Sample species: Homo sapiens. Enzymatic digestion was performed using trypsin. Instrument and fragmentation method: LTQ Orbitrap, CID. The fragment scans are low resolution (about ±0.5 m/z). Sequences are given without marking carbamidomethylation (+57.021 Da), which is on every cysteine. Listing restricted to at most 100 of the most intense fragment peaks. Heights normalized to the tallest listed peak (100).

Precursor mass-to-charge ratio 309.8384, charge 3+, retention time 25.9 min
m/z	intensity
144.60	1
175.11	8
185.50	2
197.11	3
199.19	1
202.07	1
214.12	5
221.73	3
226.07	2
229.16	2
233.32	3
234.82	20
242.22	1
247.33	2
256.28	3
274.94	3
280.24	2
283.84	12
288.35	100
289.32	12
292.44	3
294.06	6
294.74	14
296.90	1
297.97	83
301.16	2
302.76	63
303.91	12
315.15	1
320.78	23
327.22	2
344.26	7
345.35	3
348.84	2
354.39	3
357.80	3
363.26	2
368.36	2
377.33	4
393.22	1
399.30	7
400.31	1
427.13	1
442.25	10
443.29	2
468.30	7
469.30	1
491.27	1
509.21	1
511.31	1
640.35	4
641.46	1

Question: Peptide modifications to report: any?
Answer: No, there is none to report.

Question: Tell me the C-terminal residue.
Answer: Arginine, symbol R.

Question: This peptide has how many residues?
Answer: A total of 7 residues.

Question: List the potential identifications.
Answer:
- EQRPELR	85%
- other	15%

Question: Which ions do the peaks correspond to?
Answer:
m/z 175.11: y1
m/z 288.35: y2
m/z 256.28: b4(2+)
m/z 640.35: b5
m/z 320.78: b5(2+)
m/z 377.33: b6(2+)
m/z 399.30: y3-18
m/z 400.31: y3-18 iso1
m/z 641.46: b5 iso1

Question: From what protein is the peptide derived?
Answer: G protein-regulated inducer of neurite outgrowth 2 (GPRIN2, O60269), residues 34 to 40.

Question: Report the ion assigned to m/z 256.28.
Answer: Peak m/z 256.28 -> b4(2+): the first 4 residues (EQRP), charge 2+.

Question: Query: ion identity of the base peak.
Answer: The signal at m/z 288.35 is annotated y2: the last 2 residues (LR), charge 1+.

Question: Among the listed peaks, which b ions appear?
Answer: b4, b5 and b6.